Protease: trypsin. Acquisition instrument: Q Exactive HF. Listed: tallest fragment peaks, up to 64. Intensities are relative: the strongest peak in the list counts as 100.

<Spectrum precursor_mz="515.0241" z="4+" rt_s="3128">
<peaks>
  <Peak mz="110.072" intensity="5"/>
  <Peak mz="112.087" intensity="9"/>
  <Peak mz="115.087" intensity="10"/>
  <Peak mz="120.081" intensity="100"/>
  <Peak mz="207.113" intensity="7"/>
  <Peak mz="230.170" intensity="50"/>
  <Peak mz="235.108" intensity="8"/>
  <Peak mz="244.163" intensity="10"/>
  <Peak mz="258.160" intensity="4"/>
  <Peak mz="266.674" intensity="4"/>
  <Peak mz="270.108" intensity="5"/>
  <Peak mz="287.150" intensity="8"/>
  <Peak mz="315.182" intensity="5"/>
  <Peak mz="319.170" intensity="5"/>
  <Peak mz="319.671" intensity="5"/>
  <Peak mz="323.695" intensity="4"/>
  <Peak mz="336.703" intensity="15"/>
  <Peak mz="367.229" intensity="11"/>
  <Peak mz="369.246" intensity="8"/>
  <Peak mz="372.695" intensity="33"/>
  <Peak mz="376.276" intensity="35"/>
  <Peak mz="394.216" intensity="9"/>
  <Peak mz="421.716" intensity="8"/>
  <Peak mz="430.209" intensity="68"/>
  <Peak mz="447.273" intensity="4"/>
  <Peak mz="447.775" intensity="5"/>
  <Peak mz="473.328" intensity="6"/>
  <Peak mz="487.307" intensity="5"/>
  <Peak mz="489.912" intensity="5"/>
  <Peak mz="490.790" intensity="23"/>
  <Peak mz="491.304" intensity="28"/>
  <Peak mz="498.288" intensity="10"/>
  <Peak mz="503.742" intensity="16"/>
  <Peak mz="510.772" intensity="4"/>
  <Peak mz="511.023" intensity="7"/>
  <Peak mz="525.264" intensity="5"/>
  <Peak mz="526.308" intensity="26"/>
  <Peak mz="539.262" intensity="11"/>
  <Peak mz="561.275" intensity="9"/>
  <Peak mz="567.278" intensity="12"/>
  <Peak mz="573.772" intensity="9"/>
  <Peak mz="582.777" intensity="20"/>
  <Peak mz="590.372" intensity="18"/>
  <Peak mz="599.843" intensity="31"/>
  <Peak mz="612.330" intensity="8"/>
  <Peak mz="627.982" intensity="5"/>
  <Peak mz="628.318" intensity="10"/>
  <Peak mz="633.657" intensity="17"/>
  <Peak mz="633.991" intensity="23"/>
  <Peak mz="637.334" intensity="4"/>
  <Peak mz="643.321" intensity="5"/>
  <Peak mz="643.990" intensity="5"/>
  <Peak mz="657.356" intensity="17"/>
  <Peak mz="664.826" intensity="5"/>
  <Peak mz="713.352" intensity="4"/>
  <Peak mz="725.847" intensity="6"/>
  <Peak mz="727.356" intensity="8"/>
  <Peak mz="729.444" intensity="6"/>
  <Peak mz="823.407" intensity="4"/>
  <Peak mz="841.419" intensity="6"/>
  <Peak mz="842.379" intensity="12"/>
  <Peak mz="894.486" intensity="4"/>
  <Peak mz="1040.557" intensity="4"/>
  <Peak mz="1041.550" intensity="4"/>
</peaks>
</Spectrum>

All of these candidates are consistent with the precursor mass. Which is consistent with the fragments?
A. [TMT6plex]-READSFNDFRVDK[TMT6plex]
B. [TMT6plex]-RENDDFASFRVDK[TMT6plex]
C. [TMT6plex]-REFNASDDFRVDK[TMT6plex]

Answer: B
Ion types: b and y; matched: 10 for A, 17 for B and 10 for C.

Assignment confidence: almost certain
Peaks accounted for: {"112.087": "immonium R-NH3", "120.081": "immonium F", "207.113": "internal-SF-CO", "230.170": "tag ion", "235.108": "internal-SF", "258.160": "b2++", "315.182": "b3++", "372.695": "b4++", "376.276": "y1", "430.209": "b5++", "447.273": "y5++", "489.912": "b10+++", "490.790": "y6++", "491.304": "y2", "498.288": "b2-NH3", "503.742": "b6++", "510.772": "p-NH3++++", "511.023": "p-NH3++++ isotope", "526.308": "y7++", "539.262": "b7++", "561.275": "b12+++", "573.772": "b8-H2O++", "582.777": "b8++", "590.372": "y3", "599.843": "y8++", "612.330": "b3-NH3", "657.356": "y9++", "725.847": "b10-NH3++", "727.356": "b4-NH3", "729.444": "y4-NH3", "842.379": "b5-NH3"}